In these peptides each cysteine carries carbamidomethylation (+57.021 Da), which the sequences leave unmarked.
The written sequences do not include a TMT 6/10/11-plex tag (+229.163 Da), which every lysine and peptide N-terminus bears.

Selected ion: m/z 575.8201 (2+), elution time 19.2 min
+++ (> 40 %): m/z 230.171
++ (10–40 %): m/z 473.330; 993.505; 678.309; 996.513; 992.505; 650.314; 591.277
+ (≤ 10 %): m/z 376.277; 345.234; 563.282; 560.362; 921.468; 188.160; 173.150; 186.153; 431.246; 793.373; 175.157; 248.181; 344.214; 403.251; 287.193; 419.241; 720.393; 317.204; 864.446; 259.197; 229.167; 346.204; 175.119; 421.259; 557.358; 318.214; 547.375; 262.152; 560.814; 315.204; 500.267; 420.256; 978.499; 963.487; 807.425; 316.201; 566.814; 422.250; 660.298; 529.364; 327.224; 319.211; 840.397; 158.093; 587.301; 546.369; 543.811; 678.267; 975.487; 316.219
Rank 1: GGSCSPK (confident)
Modifications: only the fixed ones
Formula: C42[13C]8H85N11[15N]2O15S
Calculated mass: 1149.6218 Da
Matched intensity: 60%
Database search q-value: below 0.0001
Annotated peaks:
230.17: cleaved tag
259.20: a1
287.19: b1
316.22: a2
344.21: b2
376.28: y1
403.25: a3
431.25: b3
473.33: y2
560.36: y3
563.28: a4
566.81: precursor-H2O²⁺
591.28: b4
650.31: a5
660.30: b5-H2O
678.31: b5
720.39: y4
807.43: y5
864.45: y6

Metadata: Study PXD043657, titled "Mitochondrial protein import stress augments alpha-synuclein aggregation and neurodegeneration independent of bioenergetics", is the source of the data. Species of origin: Mus musculus. Experimental condition: material: spinal cord, Triton X-100 insoluble fraction; extract: 0.5% Triton X-100 insoluble fraction. The protein sample was treated with trypsin for digestion. The instrument was Orbitrap Fusion Lumos.